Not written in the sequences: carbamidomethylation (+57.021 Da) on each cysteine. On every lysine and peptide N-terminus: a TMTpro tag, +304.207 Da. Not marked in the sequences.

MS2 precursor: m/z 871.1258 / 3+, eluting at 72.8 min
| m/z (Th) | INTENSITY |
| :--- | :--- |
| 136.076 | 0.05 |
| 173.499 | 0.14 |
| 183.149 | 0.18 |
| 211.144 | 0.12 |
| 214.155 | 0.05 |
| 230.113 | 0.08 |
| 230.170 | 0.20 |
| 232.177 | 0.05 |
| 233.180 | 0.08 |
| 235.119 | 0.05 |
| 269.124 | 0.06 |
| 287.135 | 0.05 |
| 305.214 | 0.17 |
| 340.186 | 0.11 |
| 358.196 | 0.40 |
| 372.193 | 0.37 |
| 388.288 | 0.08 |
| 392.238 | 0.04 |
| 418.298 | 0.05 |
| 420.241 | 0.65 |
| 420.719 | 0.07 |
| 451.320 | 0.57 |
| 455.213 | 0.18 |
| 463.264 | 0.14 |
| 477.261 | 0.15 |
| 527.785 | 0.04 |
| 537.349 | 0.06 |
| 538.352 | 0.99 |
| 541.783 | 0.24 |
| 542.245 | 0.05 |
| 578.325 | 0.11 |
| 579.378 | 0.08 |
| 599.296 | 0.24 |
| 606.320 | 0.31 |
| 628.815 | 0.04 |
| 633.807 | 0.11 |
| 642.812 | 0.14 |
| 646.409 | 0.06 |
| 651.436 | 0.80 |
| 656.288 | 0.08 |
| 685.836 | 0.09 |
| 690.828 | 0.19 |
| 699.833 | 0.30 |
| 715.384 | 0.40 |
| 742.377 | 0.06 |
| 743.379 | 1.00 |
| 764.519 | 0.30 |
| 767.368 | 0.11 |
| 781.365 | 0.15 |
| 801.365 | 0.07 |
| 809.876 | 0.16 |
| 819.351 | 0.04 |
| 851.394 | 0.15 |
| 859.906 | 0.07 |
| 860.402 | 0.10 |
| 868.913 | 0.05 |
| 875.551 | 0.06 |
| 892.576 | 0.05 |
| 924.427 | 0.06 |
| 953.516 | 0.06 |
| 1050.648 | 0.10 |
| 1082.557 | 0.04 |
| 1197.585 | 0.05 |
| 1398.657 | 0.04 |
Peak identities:
136.076 → imm(Y)
183.149 → internal PL-CO
211.144 → internal PL
230.113 → internal TQ
235.119 → internal HP
269.124 → internal GTQ-H2O
287.135 → internal GTQ
305.214 → tag ion
340.186 → internal PLE
372.193 → b3(2+)
420.241 → b1
420.719 → b4(2+)
451.320 → y1
455.213 → internal PLED
477.261 → b5(2+)
538.352 → y2
541.783 → b6(2+)
542.245 → internal PLEDS
578.325 → a2
599.296 → b7(2+)
606.320 → b2
633.807 → b8-H2O(2+)
642.812 → b8(2+)
651.436 → y3
656.288 → internal PLEDSN
690.828 → b9-H2O(2+)
699.833 → b9(2+)
715.384 → a3
743.379 → b3
764.519 → y4
781.365 → b10(2+)
801.365 → b11-NH3(2+)
809.876 → b11(2+)
851.394 → b12-H2O(2+)
860.402 → b12(2+)
875.551 → y5-NH3
892.576 → y5
924.427 → b13(2+)
953.516 → b5
1050.648 → y7
1082.557 → b6
1197.585 → b7
1398.657 → b9
ID: DWHPLEDSNYGTQIISK - very strong, 99%
Elemental formula: C105[13C]14H181N25[15N]4O36
Precursor mass error: -0.7 ppm
Matched intensity: 83%
Backbone bonds with an ion: 16 of 16
Protein: Tuftelin-interacting protein 11 (Tfip11, Q5U2Y6)
Organism: Rattus norvegicus
Neutral mass: 2610.356 Da
Order not shown by the fragments: none

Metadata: The sample comes from Rattus norvegicus. The digestion used trypsin. The measurements used Orbitrap Fusion as the mass spectrometer and HCD for fragmentation.